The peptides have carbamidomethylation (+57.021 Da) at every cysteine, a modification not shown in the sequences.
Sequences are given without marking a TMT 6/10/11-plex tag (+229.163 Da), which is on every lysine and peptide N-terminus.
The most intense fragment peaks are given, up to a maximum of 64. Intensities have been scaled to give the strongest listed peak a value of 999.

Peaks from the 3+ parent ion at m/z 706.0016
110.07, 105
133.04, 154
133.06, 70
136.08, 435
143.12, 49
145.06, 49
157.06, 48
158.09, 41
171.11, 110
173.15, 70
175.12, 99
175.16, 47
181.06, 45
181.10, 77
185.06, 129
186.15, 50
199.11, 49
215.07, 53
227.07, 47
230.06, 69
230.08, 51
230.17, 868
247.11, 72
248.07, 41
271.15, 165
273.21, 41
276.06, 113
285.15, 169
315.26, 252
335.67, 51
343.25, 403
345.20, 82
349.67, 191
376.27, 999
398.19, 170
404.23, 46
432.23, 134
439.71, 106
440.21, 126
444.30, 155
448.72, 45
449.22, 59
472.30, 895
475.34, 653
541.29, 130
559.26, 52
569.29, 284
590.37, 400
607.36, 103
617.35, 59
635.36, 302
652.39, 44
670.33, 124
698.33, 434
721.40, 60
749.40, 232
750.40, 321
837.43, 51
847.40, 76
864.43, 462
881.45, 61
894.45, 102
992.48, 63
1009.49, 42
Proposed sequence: IEYNDQN(+0.98)DGSCDVK
Assignment confidence: fairly high, 90%
Alternative assignments: IEYNDQ(+0.98)NDGSCDVK, very low, 5%
Same sequence; the site is what is uncertain.
Molecular formula: C82[13C]8H140N20[15N]2O34S
Error: -0.1 ppm
Explained intensity: 67%
Bond coverage: 13 of 13
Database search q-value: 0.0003
Species: Homo sapiens
Ions assigned, taking the likeliest candidate:
376.27 y1
472.30 b2
230.17 cleaved tag
475.34 y2
864.43 b5
136.08 immonium Y
343.25 b1
590.37 y3
750.40 y4
635.36 b3
315.26 a1
749.40 b4
444.30 a2
133.04 immonium C(cam)
276.06 internal-CD
607.36 a3
894.45 y6
847.40 b5-NH3
230.06 internal-SC-H2O
992.48 b6
721.40 a4
617.35 b3-H2O
837.43 y5
230.08 internal-ND
145.06 internal-GS
1009.49 y7
248.07 internal-SC

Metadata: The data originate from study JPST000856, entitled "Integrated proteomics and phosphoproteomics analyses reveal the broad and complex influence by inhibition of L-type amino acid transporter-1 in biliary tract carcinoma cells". The origin of the sample is Homo sapiens. Recorded for this sample: strain: HuCCT1; material: biliary tract cancer cells; extract: whole proteome. Digestion enzyme: trypsin. Analysis was carried out on Q Exactive.